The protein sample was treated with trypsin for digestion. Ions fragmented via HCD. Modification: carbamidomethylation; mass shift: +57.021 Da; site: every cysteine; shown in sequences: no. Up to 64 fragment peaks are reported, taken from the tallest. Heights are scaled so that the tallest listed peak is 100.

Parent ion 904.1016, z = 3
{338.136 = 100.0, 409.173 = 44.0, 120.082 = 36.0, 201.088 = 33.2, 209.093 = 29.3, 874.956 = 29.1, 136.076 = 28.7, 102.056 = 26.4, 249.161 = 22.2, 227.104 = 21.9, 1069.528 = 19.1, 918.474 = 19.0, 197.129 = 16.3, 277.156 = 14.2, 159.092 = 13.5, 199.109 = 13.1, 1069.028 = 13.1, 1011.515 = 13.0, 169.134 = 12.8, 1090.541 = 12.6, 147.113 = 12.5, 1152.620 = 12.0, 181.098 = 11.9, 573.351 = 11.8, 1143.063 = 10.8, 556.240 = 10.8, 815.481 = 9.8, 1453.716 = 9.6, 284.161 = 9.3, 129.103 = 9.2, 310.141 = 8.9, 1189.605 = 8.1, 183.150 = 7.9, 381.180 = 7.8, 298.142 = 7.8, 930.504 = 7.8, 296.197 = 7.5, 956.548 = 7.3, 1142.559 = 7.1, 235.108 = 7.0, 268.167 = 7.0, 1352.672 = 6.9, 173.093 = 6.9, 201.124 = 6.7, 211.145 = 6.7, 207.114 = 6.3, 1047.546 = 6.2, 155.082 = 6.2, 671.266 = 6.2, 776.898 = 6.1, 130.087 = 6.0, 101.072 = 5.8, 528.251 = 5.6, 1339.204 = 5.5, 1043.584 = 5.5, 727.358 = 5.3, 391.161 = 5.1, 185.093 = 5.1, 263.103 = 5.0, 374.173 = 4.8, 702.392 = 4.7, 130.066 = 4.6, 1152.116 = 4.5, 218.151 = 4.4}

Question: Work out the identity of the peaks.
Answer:
y1	147.113
y5	573.351
y6	702.392
y7	815.481
y8	930.504
y9	1090.541
y10	1189.605
y11	1352.672
y12	1453.716
y12++	727.358
y13++	776.898
y15++	874.956
y16++	918.474
y17++	1011.515
y18++	1069.028
y19++	1142.559
b2	227.104
y1-H2O	129.103
y1-NH3	130.087
b2-H2O	209.093
b3-H2O	338.136
b4-H2O	409.173
b5-H2O	556.240
b6-H2O	671.266
a1	102.056
a2	199.109
int PV-CO	169.134
int EA-CO	173.093
int SP	185.093
int PV	197.129
int EA	201.088
int VT	201.124
int FD-CO	235.108
int FD	263.103
int SPV	284.161
int PVV	296.197
int PEA	298.142
immonium F	120.082
immonium Y	136.076
immonium W	159.092
y18++ M+1	1069.528
y19++ M+1	1143.063

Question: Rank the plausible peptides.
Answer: EPEAFDWSPVVTYVCDLEGNRVK
Confidence: 99%
Other candidates: none close

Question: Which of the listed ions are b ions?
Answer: b2.

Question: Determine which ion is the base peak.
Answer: You are looking at b3-H2O at m/z 338.136, which corresponds to the first 3 residues (EPE), charge 1+ after loss of water.

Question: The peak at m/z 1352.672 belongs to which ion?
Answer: At m/z 1352.672: y11, corresponding to the last 11 residues (YVCDLEGNRVK), charge 1+.